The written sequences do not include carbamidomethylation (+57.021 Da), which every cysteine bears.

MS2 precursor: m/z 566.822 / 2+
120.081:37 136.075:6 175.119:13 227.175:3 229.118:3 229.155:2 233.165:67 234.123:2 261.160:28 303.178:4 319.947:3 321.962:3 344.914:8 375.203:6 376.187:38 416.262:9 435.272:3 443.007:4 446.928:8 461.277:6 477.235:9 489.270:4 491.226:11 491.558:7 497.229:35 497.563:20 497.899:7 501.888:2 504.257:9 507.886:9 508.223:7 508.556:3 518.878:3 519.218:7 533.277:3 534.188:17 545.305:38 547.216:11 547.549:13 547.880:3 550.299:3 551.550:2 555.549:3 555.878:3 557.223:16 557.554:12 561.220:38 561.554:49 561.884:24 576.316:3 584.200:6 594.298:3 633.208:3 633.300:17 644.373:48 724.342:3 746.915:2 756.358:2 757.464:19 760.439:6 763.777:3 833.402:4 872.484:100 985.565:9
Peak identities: 175.12 [y1 +R], 303.18 [y2 +Q], 416.26 [y3 +L], 545.31 [y4 +Q[Deamidated]], 644.37 [y5 +V], 757.46 [y6 +L], 872.48 [y7 +D], 985.57 [y8 +L], 261.16 [b2 +FL], 376.19 [b3 +D], 489.27 [b4 +L], 233.17 [a2], 461.28 [a4], 229.12 [int LD], 120.08 [Imm-F]
Proposed sequence: FLDLVQ[Deamidated]LQR
Probability: 0.99
Mods: deamidation on Q6
Molecular formula: C52H85N13O15
Calculated monoisotopic mass: 1131.6288 Da
Backbone bonds with an ion: 8 of 8
Order not shown by the fragments: none

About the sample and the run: Organism: Homo sapiens. Fragment ions were generated by HCD.